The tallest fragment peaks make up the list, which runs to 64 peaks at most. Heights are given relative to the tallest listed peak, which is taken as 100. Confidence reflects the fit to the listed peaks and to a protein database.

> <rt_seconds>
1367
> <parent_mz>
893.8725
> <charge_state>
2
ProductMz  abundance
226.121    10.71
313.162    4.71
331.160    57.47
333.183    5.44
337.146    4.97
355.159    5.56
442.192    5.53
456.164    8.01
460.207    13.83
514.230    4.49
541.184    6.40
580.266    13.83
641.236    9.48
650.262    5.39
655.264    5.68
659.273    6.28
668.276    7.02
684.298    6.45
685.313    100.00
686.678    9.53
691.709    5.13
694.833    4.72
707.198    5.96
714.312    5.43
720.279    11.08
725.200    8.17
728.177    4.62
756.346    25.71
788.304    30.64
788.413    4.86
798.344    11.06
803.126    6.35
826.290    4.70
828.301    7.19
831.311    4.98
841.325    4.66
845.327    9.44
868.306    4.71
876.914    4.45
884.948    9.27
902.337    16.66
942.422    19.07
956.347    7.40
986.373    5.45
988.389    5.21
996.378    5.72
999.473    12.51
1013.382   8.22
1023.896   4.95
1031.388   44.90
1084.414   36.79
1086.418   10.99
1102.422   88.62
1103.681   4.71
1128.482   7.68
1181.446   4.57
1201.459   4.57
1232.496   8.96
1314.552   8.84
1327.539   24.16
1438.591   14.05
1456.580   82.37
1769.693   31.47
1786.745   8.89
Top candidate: TADNAGEEGGEAPQEPQS
Probability correct: 0.99
PTMs: none
Chemical formula: C70H107N21O34
Monoisotopic mass: 1785.7289 Da
Precursor error: +0.8 ppm
Bonds covered: 9 of 17
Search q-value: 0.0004
Source protein: 14-3-3 protein sigma (SFN, P31947)
Organism: Homo sapiens
Precursor neutral mass: 1785.730 Da
What each peak is: 331.160 y3 | 460.207 y4 | 685.313 y6 | 756.346 y7 | 942.422 y9 | 1128.482 y11 | 1314.552 y13 | 659.273 b7 | 788.304 b8 | 845.327 b9 | 902.337 b10 | 1031.388 b11 | 1102.422 b12 | 1327.539 b14 | 1456.580 b15 | 442.192 y4-H2O | 668.276 y6-NH3 | 456.164 b5-NH3 | 828.301 b9-NH3 | 1013.382 b11-H2O | 1084.414 b12-H2O | 1438.591 b15-H2O | 1786.745 precursor | 355.159 int PQE

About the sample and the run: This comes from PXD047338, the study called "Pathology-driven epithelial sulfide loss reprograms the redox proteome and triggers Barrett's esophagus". The sample material stems from Homo sapiens. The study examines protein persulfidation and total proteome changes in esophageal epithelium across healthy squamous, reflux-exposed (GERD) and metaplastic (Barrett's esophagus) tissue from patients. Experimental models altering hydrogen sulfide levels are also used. Experimental condition: material: esophageal biopsy. The digest was prepared with trypsin. Analysis was carried out on timsTOF Pro 2.